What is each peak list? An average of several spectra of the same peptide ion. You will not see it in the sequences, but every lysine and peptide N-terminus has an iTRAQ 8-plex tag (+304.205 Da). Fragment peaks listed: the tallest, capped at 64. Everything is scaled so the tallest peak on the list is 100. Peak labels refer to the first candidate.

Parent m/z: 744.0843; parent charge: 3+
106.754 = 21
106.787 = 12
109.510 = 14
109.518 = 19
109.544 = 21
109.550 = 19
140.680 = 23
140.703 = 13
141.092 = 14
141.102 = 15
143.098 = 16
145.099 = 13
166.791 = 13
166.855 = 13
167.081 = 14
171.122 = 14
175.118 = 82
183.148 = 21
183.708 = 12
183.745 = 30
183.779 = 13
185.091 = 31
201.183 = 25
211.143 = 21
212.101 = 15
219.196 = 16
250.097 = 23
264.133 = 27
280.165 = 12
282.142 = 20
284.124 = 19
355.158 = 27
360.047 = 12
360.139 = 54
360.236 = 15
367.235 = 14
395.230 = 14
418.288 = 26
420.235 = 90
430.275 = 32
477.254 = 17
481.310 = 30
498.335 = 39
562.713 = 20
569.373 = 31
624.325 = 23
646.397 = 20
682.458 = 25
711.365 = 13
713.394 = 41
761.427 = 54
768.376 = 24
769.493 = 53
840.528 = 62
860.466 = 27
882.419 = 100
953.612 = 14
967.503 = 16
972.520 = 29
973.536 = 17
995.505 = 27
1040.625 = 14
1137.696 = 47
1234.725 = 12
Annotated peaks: y(1) 175.118 | internal-PPS-H2O 264.133 | internal-PPS 282.142 | internal-LPPS 395.230 | b(1) 420.235 | b(2) 477.254 | y(4)-NH3 481.310 | y(4) 498.335 | y(5) 569.373 | b(3) 624.325 | y(6) 682.458 | b(4) 711.365 | b(5) 768.376 | y(7) 769.493 | y(8) 840.528 | y(9) 953.612 | y(10) 1040.625 | y(11) 1137.696 | y(12) 1234.725
Assignment: N[+0.9840]GFSGN[+0.9840]LPPSIASLAPILR (99%)
Chemical formula: C94[13C]7H164N25[15N]O30 | Residues the ladder does not order: N6-L7, P16-L18

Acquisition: organism=Arabidopsis thaliana. MS/MS fragmentation: HCD.